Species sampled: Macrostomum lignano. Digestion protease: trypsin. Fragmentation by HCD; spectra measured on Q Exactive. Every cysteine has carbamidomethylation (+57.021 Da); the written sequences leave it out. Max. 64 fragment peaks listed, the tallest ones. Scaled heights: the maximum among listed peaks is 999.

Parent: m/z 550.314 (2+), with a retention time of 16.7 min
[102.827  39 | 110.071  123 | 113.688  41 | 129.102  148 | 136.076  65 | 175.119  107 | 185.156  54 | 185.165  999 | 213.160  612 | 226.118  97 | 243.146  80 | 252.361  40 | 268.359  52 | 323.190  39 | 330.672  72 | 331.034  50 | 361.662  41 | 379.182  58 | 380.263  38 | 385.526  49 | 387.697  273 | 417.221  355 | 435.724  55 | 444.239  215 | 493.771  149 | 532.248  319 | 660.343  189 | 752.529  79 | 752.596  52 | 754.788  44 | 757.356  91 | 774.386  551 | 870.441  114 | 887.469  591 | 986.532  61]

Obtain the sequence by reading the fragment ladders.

The precursor m/z of 550.314 at charge 2+ translates to a neutral mass of 1098.613 Da.

The y ladder begins at 19.018 (water plus a proton) and is read from the C-terminus:
y1 175.119: +156.101 = R
y3 417.221: +242.102 = a gap, perhaps N + Q
y4 532.248: +115.027 = D
y5 660.343: +128.095 = K
y6 774.386: +114.043 = N
y7 887.469: +113.083 = L/I
y8 986.532: +99.063 = V
The gap from the last y ion to the whole peptide (MH+) is 113.09, which corresponds to L/I

These steps get as far as LVLNKD<gap 242.102>R, leaving the gaps open. Each L may be isoleucine.

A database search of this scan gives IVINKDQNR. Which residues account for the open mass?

- QN: calculated 242.102, observed 242.102
Total: 1098.615 Da calculated, 1098.613 Da from the precursor.

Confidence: 0.99
Fragment assignments:
175.12 y1
417.22 y3
532.25 y4
660.34 y5
330.67 y5^2
774.39 y6
387.70 y6^2
887.47 y7
444.24 y7^2
986.53 y8
493.77 y8^2
213.16 b2
757.36 y6-17
379.18 y6-17^2
870.44 y7-17
435.72 y7-17^2
185.17 a2
243.15 int NK